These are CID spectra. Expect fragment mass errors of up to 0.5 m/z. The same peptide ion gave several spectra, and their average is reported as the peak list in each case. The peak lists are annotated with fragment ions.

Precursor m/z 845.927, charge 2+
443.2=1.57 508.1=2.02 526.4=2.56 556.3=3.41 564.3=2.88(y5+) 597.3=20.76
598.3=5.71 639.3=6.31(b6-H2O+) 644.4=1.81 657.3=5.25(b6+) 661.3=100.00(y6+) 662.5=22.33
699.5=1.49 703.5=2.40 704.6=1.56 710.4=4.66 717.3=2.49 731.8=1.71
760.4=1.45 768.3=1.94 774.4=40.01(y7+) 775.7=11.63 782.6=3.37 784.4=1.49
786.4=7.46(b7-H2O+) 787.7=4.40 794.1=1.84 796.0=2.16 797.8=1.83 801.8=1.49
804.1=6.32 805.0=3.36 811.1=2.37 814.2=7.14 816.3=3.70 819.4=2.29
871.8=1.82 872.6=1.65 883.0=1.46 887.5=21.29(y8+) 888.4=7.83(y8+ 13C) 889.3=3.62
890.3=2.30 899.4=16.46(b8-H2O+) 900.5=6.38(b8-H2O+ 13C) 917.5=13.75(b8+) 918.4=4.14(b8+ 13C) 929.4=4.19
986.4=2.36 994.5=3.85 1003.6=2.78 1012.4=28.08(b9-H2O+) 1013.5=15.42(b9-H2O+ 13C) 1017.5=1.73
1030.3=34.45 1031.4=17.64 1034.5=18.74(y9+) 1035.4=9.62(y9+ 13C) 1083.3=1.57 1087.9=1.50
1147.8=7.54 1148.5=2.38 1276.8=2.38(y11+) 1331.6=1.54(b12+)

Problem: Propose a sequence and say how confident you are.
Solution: TPDTELFLLPGM(+15.99)ANR
Probability: 0.99